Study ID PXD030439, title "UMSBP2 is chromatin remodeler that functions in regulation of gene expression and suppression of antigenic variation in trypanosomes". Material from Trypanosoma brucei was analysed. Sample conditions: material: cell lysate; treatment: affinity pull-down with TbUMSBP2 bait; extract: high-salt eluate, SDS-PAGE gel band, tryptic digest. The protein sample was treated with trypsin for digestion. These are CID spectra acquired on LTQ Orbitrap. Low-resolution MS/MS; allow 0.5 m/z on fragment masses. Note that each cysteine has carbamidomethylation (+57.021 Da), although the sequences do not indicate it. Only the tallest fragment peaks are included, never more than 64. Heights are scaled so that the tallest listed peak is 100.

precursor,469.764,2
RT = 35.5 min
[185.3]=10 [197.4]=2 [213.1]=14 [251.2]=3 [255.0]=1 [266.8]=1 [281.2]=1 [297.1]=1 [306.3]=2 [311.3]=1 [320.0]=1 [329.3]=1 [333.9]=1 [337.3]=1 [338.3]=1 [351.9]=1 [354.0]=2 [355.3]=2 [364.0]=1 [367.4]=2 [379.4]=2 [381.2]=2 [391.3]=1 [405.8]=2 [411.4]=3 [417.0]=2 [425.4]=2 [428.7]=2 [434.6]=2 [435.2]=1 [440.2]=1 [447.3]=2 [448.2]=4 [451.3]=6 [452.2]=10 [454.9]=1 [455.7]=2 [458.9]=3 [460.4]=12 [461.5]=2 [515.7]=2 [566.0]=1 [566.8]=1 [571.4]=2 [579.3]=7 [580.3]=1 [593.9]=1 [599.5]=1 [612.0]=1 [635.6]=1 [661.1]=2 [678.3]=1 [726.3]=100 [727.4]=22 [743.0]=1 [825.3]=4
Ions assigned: {"y4": 448.2, "y5 +M": 579.3, "y6 +F": 726.3, "y7 +V": 825.3, "b2 +IV": 213.1, "a2": 185.3, "prec-H2O++": 460.4, "y5 isotope": 580.3, "y6 isotope": 727.4}
Match: IVFMFGPK
Posterior probability: 90%
Modifications: none | Intensity explained: 66% | Cleavages seen: 4 of 7 | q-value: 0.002 | Order not fixed by the main ion series: F5-K8